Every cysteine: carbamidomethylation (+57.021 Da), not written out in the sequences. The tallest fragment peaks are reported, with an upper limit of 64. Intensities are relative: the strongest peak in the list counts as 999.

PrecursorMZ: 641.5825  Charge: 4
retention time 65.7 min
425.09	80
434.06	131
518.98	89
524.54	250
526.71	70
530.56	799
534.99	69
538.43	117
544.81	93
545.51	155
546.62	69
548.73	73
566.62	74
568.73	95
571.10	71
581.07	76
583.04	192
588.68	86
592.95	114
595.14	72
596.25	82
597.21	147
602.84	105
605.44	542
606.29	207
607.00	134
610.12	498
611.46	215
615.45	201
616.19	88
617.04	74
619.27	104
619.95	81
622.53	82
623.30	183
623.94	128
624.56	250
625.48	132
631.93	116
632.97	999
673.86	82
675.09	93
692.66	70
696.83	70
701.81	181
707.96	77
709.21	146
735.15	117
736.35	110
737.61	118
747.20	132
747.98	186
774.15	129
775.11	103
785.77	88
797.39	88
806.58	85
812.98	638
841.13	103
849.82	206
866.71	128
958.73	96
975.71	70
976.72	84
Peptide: no peptide assigned
Precursor neutral mass: 2562.301 Da

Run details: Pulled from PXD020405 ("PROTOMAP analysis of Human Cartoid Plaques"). This sample is of Homo sapiens origin. Experimental condition: material: carotid atherosclerotic plaque tissue; clinical group: carotid atherosclerosis; method: SDS-PAGE in-gel tryptic digest, label-free LC-MS/MS; fraction: gel band 8. The digest was prepared with trypsin. These are CID spectra. Fragment tolerance: 0.5 m/z.